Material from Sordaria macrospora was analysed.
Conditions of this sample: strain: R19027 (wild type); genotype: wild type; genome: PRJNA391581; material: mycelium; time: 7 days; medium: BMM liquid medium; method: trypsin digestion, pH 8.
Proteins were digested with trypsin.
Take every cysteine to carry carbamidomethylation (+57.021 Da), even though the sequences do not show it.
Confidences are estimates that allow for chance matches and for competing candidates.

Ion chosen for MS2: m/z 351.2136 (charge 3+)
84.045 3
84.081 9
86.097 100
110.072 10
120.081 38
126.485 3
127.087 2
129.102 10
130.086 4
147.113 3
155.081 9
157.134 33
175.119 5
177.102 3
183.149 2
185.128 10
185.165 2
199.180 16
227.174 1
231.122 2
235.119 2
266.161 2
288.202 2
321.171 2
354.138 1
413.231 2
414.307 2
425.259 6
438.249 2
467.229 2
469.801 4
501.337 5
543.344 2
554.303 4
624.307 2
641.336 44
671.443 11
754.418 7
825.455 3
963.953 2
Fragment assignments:
mz,ion
175.119,y1
288.202,y2
425.259,y3
554.303,y4
641.336,y5
321.171,y5^2+
754.418,y6
825.455,y7
413.231,y7^2+
227.174,b2
624.307,y5-NH3
199.180,a2
157.134,internal IA-CO
185.128,internal IA
354.138,internal SEH
84.045,imm E-H2O
86.097,imm L/I
110.072,imm H
Potential peptides: {"IIAISEHLR": "99%"}
Protein: CT20 family protein (SMACR_01707, A0A8S8ZYI4)
Species: Sordaria macrospora
Order taken from the database: none